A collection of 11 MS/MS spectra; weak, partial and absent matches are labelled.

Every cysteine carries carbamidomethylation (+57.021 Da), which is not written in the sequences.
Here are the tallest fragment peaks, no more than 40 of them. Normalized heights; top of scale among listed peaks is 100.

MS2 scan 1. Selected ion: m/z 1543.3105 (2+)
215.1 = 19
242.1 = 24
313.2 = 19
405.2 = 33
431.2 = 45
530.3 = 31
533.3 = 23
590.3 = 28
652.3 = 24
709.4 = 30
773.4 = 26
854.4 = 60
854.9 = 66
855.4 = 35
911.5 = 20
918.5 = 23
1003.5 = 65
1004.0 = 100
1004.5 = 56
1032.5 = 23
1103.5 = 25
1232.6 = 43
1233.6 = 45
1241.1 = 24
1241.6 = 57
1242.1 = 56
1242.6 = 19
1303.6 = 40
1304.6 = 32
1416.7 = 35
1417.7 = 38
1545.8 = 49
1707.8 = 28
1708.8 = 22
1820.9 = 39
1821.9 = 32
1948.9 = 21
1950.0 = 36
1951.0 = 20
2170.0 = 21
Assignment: unassigned
Observed mass: 3084.606 Da

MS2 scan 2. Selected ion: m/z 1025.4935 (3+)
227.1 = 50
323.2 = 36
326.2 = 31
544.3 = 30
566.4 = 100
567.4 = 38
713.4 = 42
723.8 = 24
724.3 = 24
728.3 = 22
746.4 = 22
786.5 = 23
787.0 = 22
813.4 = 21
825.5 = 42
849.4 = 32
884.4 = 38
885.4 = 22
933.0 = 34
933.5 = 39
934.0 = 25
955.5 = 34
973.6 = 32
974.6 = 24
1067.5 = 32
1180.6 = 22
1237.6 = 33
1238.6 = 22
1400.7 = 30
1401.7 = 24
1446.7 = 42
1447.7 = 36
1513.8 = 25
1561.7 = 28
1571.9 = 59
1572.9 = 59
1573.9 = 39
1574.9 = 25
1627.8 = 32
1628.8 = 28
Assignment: none found
Observed mass: 3073.459 Da

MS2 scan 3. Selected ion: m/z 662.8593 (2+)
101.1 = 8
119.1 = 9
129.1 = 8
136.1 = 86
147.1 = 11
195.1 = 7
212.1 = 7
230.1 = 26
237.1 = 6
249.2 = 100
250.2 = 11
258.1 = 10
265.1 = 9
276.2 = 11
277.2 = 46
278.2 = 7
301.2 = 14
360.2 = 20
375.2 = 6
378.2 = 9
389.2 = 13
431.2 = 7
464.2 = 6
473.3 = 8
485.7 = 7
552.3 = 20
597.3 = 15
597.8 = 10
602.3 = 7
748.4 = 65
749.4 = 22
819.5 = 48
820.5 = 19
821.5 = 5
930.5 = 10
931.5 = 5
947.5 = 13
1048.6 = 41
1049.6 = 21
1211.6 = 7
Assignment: unidentified
Observed mass: 1323.704 Da

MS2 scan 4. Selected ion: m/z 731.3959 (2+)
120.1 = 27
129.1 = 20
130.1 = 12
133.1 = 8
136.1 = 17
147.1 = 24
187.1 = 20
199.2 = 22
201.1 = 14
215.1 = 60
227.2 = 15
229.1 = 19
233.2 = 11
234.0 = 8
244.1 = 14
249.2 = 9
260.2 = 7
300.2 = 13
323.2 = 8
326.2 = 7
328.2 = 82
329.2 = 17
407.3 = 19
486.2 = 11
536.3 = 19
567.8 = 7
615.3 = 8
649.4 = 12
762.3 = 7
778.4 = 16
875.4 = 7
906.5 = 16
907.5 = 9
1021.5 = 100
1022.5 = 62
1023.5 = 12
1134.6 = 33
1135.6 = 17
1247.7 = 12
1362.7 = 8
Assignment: unknown
Observed mass: 1460.777 Da

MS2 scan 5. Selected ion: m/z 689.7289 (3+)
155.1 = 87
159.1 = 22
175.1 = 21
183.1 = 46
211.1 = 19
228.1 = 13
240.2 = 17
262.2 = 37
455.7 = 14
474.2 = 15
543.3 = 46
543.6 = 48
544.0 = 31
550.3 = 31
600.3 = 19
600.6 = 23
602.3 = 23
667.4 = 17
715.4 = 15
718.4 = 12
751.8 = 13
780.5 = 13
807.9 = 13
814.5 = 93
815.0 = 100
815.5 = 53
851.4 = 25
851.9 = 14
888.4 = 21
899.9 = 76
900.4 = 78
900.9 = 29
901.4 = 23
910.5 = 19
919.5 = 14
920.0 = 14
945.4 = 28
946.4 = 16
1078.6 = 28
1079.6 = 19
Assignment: no reliable match
Observed mass: 2066.165 Da

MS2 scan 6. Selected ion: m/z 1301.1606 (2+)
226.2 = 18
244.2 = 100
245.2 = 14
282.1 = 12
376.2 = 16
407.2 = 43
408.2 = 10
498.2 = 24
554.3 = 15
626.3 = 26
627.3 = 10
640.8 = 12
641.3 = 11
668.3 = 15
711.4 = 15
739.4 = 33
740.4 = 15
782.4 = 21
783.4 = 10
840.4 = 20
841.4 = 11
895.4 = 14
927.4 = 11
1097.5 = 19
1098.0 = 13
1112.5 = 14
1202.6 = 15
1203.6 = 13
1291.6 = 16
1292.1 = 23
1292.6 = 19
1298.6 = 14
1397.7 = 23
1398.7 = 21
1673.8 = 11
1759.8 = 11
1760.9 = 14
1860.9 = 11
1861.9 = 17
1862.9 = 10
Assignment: unknown
Observed mass: 2600.307 Da

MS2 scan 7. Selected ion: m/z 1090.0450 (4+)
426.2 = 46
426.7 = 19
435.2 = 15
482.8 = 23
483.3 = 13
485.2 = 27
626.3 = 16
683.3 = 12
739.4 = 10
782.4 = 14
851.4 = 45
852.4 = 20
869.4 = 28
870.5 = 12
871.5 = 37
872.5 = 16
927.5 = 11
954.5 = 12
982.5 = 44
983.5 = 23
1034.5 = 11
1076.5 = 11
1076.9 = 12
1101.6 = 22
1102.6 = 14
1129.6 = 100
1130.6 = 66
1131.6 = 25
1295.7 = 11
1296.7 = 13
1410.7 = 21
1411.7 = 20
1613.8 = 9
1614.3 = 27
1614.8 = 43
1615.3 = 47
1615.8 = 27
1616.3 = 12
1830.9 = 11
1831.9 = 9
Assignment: no confident match
Observed mass: 4356.151 Da

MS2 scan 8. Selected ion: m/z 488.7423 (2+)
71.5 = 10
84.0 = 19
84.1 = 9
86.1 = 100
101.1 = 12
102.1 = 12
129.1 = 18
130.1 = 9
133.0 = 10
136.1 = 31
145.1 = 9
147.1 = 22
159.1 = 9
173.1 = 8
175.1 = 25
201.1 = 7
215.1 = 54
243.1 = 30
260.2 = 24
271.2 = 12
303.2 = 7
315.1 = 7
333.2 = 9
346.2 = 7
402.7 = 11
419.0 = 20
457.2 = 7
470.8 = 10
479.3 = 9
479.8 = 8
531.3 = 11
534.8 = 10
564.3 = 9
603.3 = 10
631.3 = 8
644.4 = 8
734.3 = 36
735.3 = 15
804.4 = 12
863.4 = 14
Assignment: [+42.0106]-EAVM[+15.9949]NINK
Assignment confidence: 70%
Observed mass: 975.470 Da
Peak identities:
- 147.1: y1
- 734.3: y6
- 243.1: b2
- 603.3: b5
- 129.1: y1-H2O
- 215.1: a2
- 479.8: prec-H2O++
- 86.1: immonium L/I
- 735.3: y6 isotope

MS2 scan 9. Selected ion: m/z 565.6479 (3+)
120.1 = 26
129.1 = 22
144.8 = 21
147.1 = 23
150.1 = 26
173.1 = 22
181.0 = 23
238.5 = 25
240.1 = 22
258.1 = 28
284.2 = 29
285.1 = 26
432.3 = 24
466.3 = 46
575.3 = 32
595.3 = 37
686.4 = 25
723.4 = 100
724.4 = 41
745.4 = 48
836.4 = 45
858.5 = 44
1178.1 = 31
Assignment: unknown
Observed mass: 1693.922 Da

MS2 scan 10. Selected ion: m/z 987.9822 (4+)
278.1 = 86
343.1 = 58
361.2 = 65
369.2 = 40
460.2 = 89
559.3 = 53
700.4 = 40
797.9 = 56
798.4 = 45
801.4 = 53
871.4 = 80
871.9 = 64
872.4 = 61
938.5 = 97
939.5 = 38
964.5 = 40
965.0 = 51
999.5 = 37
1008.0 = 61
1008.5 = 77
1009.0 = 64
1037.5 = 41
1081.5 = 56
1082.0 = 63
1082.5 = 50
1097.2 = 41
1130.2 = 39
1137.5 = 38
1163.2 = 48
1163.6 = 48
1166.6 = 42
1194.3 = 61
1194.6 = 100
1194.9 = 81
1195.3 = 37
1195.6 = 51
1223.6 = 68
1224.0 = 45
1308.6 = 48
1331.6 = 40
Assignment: no confident match
Observed mass: 3947.900 Da

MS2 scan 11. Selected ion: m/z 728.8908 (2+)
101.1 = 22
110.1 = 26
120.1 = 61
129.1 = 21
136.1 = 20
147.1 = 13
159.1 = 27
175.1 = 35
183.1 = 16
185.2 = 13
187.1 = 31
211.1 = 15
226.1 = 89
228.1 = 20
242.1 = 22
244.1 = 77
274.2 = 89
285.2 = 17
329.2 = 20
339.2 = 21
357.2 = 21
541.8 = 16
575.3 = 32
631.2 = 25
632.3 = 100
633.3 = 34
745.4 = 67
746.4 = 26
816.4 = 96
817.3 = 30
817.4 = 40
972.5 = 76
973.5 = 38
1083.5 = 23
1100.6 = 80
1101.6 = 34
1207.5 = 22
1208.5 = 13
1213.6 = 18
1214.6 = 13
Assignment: [+42.0106]-EANKNIIEEKAR
Assignment confidence: 85%
Runners-up: DAGLLNQLQELDK (10%)
The evidence is split between these peptides.
Mods: acetylation on the N-terminus
Protein's organism: Homo sapiens
Observed mass: 1455.767 Da
Order not fixed by the main ion series: E1-A2, N5-I6, K10-A11
Peak identities (top candidate):
- 175.1: y1
- 632.3: y5
- 745.4: y6
- 972.5: y8
- 1100.6: y9
- 1214.6: y10
- 1083.5: b9
- 228.1: y2-H2O
- 541.8: y9-H2O++
- 339.2: b3-H2O
- 329.2: a3
- 357.2: y3-NH3 or b3
- 633.3: y5 isotope
- 746.4: y6 isotope
- 973.5: y8 isotope
- 1101.6: y9 isotope

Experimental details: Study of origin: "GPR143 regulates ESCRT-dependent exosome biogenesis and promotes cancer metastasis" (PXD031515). The analysed material came from Homo sapiens. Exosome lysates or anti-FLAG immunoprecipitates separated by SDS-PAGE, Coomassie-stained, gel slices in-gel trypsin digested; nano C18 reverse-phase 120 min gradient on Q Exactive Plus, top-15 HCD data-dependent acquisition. Low-resolution MS/MS; allow 0.5 m/z on fragment masses.